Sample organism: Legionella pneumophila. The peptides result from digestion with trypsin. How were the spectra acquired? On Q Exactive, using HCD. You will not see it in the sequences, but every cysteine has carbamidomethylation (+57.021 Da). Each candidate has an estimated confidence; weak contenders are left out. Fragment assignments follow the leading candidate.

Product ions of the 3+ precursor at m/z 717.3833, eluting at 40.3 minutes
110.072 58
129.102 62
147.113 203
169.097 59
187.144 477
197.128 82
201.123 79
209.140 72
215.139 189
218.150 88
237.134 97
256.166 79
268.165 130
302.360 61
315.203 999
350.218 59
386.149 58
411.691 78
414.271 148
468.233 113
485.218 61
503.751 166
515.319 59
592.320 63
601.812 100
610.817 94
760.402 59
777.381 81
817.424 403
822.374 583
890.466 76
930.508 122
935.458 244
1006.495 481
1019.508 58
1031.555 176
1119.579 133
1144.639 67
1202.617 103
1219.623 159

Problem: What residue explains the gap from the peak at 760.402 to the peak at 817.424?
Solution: The gap is 57.022, which matches glycine (G), residue mass 57.021.

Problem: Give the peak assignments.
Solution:
147.113	y1 +K
218.150	y2 +A
315.203	y3 +P
414.271	y4 +V
515.319	y5 +T
760.402	y7 +NM
817.424	y8 +G
930.508	y9 +L
1031.555	y10 +T
1144.639	y11 +I
237.134	b2 +HV
350.218	b3 +I
592.320	b6 +NGA
822.374	b8 +DD
411.691	b8^2
935.458	b9 +I
468.233	b9^2
1006.495	b10 +A
503.751	b10^2
1119.579	b11 +I
610.817	b12^2 +T
129.102	y1-H2O
201.123	y2-NH3
1202.617	b12-H2O
601.812	b12-H2O^2
209.140	a2
169.097	internal PA
187.144	internal IT-CO
197.128	internal VP
215.139	internal IT
268.165	internal VPA
110.072	immonium H

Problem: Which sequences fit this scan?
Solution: HVINGADDIAITLGNMTVPAK (firm)

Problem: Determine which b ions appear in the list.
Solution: b2, b3, b6, b8, b9, b10, b11 and b12.